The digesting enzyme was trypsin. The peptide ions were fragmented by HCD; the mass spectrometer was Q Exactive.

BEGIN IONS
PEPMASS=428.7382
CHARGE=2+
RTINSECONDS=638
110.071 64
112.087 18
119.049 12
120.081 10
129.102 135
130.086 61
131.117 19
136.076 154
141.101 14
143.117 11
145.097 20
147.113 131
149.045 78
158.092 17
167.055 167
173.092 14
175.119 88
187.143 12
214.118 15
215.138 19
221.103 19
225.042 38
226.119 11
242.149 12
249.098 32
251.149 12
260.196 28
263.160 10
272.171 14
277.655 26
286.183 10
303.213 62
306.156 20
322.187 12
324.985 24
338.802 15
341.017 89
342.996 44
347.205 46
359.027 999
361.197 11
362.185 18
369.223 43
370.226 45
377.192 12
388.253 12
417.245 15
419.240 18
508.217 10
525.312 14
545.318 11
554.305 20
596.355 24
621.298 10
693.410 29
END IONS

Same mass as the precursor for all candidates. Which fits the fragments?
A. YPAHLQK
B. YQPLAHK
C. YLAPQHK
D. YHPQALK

A, namely YPAHLQK. b and y ion matches: 7 for A, 3 for B, 3 for C and 4 for D.

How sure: fairly high, 95%
Fragment matches: 147.113 [y1], 388.253 [y3], 525.312 [y4], 263.160 [y4 2+], 596.355 [y5], 693.410 [y6], 347.205 [y6 2+], 129.102 [y1-H2O], 130.086 [y1-NH3], 110.071 [imm(H)], 136.076 [imm(Y)]